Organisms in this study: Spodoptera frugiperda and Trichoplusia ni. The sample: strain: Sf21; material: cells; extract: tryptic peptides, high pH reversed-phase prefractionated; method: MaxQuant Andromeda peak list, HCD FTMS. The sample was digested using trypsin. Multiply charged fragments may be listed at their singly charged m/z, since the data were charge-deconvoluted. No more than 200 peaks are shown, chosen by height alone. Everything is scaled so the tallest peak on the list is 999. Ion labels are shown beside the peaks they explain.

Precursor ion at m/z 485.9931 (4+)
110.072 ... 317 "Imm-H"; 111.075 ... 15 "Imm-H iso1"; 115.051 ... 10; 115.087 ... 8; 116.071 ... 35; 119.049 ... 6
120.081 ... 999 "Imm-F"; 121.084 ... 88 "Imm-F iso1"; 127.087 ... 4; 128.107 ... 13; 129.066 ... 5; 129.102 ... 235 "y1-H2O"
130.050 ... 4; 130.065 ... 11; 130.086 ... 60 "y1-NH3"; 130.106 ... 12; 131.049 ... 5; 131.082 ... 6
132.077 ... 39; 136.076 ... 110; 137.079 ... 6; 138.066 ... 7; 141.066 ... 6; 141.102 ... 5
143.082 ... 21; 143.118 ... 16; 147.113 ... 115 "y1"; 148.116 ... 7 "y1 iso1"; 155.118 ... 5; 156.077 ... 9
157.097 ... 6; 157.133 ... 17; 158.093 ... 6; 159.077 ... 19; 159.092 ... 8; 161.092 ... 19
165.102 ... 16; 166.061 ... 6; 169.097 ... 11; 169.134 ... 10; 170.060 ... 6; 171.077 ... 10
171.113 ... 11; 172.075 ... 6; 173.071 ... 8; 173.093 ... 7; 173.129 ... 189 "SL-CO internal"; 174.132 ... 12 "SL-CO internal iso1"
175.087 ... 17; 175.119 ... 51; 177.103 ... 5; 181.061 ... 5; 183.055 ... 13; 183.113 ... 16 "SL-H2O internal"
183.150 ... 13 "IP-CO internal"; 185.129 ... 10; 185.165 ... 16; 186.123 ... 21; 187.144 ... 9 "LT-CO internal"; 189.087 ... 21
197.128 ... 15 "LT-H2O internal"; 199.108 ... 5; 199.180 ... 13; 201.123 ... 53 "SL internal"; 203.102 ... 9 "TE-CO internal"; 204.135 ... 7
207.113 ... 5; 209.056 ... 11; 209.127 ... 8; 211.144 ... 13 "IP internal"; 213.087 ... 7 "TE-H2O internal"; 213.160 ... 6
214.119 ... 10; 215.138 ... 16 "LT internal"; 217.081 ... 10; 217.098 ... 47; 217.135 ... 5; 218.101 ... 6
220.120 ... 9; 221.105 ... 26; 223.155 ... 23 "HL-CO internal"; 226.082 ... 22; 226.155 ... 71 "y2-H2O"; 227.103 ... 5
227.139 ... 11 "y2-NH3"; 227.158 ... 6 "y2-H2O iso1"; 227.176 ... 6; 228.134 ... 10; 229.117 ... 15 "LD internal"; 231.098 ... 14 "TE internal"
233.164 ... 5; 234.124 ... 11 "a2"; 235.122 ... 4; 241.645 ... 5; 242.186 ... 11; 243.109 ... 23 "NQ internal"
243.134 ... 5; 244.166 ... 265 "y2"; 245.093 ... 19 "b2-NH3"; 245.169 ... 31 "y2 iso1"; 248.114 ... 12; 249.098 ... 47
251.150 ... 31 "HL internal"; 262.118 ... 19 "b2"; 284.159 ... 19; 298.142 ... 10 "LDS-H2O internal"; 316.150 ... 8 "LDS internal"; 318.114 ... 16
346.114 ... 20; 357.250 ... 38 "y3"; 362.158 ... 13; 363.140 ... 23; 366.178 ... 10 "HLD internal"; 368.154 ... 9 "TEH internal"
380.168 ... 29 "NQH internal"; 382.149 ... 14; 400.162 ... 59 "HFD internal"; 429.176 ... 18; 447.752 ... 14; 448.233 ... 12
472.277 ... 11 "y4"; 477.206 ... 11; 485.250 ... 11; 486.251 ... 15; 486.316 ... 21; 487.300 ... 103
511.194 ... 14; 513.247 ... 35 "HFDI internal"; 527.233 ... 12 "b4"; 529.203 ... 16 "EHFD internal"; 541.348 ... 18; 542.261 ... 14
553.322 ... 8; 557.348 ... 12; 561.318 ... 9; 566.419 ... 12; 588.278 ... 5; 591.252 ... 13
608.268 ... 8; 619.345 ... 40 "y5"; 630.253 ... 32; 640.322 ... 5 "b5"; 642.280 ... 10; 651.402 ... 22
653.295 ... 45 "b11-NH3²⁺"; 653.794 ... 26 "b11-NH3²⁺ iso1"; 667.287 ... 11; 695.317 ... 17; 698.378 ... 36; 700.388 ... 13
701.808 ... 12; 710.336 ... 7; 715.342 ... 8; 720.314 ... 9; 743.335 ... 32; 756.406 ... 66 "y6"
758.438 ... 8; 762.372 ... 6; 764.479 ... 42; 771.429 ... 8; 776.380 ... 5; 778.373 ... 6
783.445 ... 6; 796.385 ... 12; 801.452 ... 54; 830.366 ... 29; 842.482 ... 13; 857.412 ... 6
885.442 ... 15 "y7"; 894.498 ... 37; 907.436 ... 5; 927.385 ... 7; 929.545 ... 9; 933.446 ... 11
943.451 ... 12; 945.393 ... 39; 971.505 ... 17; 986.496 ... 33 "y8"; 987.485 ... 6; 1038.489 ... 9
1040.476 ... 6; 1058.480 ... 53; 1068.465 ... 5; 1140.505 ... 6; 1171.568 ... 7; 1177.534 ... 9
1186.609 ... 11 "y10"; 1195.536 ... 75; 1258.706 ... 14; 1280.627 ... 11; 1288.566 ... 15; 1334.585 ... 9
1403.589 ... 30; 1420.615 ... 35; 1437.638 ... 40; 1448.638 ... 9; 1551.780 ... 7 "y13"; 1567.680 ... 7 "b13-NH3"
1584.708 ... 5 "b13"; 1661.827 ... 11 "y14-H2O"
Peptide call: FNQHLDSLTEHFDIPK
Posterior probability: 99%
Error: +0.2 ppm
Share of listed intensity explained: 59%
Bonds covered: 13 of 15
Residues the ladder does not order: F1-N2, S7-L8